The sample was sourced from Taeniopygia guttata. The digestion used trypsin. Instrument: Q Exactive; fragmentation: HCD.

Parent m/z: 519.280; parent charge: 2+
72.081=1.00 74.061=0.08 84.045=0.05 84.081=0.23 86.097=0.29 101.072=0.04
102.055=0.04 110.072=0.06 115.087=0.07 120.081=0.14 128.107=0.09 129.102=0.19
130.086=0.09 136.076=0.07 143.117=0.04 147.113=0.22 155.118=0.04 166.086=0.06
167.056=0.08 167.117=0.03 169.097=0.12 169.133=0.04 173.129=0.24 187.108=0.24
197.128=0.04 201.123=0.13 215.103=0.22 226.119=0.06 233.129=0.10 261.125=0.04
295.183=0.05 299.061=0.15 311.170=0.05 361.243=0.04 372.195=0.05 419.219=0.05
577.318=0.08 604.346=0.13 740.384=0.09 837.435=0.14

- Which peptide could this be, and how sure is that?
  VTPYTDTLK [0.99]

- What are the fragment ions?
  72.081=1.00 [immonium V] 74.061=0.08 [immonium T] 84.045=0.05 [?] 84.081=0.23 [immonium K-NH3] 86.097=0.29 [immonium L/I] 101.072=0.04 [?]
102.055=0.04 [?] 110.072=0.06 [?] 115.087=0.07 [?] 120.081=0.14 [?] 128.107=0.09 [?] 129.102=0.19 [y1-H2O]
130.086=0.09 [y1-NH3] 136.076=0.07 [immonium Y] 143.117=0.04 [?] 147.113=0.22 [y1] 155.118=0.04 [?] 166.086=0.06 [?]
167.056=0.08 [?] 167.117=0.03 [?] 169.097=0.12 [?] 169.133=0.04 [?] 173.129=0.24 [a2] 187.108=0.24 [?]
197.128=0.04 [?] 201.123=0.13 [b2] 215.103=0.22 [?] 226.119=0.06 [?] 233.129=0.10 [internal PY-CO] 261.125=0.04 [internal PY]
295.183=0.05 [?] 299.061=0.15 [?] 311.170=0.05 [?] 361.243=0.04 [y3] 372.195=0.05 [?] 419.219=0.05 [y7²⁺]
577.318=0.08 [y5] 604.346=0.13 [?] 740.384=0.09 [y6] 837.435=0.14 [y7]

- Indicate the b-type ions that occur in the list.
  b2.